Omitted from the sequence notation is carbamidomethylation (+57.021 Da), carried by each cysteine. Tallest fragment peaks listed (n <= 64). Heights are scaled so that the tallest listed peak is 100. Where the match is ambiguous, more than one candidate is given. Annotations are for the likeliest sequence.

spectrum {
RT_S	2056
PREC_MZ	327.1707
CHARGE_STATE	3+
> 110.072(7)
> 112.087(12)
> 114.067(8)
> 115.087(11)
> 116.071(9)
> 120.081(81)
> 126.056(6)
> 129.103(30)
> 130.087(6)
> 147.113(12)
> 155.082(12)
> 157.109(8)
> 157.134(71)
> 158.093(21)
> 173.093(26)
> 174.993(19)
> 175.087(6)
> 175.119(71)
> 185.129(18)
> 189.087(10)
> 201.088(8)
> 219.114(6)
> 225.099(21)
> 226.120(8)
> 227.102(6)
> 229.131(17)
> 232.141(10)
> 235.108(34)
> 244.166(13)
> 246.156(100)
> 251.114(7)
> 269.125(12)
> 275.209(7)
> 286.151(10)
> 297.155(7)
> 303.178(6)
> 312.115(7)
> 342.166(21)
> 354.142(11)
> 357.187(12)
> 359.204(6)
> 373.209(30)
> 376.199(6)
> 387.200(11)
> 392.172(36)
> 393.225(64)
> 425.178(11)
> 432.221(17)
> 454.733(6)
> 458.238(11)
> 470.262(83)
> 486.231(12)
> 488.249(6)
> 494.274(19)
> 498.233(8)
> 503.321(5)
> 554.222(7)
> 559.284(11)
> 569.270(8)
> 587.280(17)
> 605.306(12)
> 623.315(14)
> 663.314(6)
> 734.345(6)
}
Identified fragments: 175.119 y1 +R, 246.156 y2 +A, 393.225 y3 +F, 494.274 y4 +T, 623.315 y5 +E, 454.733 y7(2+) +ER, 201.088 b2 +AE, 357.187 b3 +R, 486.231 b4 +E, 587.280 b5 +T, 734.345 b6 +F, 157.109 y1-H2O, 158.093 y1-NH3, 229.131 y2-NH3, 376.199 y3-NH3, 605.306 y5-H2O, 235.108 b4-NH3(2+), 569.270 b5-H2O, 173.093 a2, 458.238 a4, 559.284 a5, 219.114 FA internal, 286.151 ER internal, 387.200 RET internal, 112.087 imm(R-NH3), 120.081 imm(F)
Proposed sequence: AERETFAR
Est. probability: 0.70
Alternatives: AREETFAR 0.20

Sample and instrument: This one is from Homo sapiens. Sample details: strain: HEK293T; material: cells; method: Q Exactive, data-dependent MS/MS. The method of fragmentation was HCD.